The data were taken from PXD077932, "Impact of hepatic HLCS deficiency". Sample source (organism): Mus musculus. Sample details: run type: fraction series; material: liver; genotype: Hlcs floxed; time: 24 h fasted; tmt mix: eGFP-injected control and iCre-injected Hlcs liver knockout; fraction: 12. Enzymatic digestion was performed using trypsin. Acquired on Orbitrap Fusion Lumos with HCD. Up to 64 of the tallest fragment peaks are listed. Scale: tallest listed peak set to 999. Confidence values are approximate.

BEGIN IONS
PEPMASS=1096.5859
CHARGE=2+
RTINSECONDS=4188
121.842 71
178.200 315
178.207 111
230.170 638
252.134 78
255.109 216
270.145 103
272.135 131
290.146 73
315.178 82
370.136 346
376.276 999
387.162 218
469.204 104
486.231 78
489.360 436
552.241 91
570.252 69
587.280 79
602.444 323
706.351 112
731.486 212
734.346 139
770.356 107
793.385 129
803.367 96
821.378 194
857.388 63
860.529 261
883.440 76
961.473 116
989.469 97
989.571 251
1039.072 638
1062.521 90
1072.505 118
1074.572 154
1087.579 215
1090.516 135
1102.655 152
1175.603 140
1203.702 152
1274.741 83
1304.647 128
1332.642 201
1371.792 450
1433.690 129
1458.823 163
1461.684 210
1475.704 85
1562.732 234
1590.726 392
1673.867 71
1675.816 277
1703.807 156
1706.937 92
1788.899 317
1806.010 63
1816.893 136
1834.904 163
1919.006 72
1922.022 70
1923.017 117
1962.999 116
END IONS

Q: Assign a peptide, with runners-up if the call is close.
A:
- DRDVTFSPATIEEELIK[TMT6plex], probability 99%

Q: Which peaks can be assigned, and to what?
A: 230.170 cleaved tag | 252.134 internal-PAT-H2O | 255.109 b2-NH3 | 270.145 internal-PAT | 272.135 b2 | 370.136 b3-NH3 | 376.276 y1 | 387.162 b3 | 469.204 b4-NH3 | 486.231 b4 | 489.360 y2 | 570.252 b5-NH3 | 587.280 b5 | 602.444 y3 | 706.351 a6 | 731.486 y4 | 734.346 b6 | 793.385 a7 | 803.367 b7-H2O | 821.378 b7 | 860.529 y5 | 961.473 a9 | 989.469 b9 | 989.571 y6 | 1039.072 y16++ | 1062.521 a10 | 1072.505 b10-H2O | 1087.579 precursor-H2O++ | 1090.516 b10 | 1102.655 y7 | 1203.702 y8 | 1274.741 y9 | 1304.647 a12 | 1332.642 b12 | 1371.792 y10 | 1433.690 a13 | 1458.823 y11 | 1461.684 b13 | 1562.732 a14 | 1590.726 b14 | 1675.816 a15 | 1703.807 b15 | 1706.937 y13 | 1788.899 a16 | 1806.010 y14 | 1816.893 b16